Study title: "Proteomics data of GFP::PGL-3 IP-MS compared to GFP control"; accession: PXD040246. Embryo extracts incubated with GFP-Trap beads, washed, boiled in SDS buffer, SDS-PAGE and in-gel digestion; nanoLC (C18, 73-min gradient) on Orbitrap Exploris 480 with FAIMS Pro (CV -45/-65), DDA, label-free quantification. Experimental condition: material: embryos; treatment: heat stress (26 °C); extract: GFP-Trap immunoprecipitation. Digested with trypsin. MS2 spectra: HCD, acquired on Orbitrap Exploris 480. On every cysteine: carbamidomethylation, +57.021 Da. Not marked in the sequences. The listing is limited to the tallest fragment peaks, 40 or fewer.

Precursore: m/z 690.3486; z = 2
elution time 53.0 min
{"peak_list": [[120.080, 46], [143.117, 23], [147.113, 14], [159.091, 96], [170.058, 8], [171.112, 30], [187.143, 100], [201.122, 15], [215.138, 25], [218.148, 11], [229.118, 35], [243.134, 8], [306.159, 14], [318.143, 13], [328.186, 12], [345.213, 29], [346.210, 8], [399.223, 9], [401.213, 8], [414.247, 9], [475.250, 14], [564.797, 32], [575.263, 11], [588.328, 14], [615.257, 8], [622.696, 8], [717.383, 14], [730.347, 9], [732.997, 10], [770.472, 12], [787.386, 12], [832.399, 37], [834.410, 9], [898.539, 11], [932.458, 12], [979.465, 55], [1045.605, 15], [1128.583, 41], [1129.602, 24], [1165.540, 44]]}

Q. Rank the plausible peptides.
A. TLWFDELEQAK
Certainty: 0.99

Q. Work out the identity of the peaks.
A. y1 (147.113), y2 (218.148), y3 (346.210), y4 (475.250), y5 (588.328), y6 (717.383), y7 (832.399), y8 (979.465), y9 (1165.540), b2 (215.138), b3 (401.213), y2-17 (201.122), a2 (187.143), int EL (243.134), Imm-F (120.080), Imm-W (159.091)

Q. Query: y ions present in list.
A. y1, y2, y3, y4, y5, y6, y7, y8 and y9.

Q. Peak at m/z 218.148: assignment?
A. Identity of m/z 218.148: y2 - the last 2 residues (AK), charge 1+.

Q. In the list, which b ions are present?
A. b2 and b3.